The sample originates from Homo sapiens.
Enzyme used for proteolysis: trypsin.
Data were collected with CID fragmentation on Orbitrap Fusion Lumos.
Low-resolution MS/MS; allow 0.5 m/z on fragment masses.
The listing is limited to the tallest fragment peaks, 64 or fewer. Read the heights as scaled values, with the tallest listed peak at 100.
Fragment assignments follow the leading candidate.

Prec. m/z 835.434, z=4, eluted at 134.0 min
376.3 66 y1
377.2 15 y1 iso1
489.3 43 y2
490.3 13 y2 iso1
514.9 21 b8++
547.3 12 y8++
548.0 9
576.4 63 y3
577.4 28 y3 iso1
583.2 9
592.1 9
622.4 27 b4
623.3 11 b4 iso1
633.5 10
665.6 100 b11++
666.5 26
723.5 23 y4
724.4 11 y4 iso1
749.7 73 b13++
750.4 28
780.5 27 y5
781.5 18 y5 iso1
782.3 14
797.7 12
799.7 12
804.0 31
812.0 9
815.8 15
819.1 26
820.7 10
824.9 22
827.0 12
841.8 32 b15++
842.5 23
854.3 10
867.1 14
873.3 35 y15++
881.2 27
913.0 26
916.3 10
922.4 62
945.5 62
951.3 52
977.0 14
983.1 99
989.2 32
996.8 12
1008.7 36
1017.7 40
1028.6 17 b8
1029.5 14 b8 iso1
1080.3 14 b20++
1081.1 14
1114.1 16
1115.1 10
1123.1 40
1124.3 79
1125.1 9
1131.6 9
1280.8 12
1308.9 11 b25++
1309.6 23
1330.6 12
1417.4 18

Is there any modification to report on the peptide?
Yes. Present: a TMT 6/10/11-plex tag on the N-terminus and a TMT 6/10/11-plex tag on K29.

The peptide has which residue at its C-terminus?
K = lysine.

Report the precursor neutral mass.
3337.707 Da, where the mass equals 4 times (m/z − 1.00728).

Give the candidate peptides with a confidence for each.
1. [+229.1629]-HSPAPPPDPGFPAPSPPPADSPSEGFSLK[+229.1629]	0.99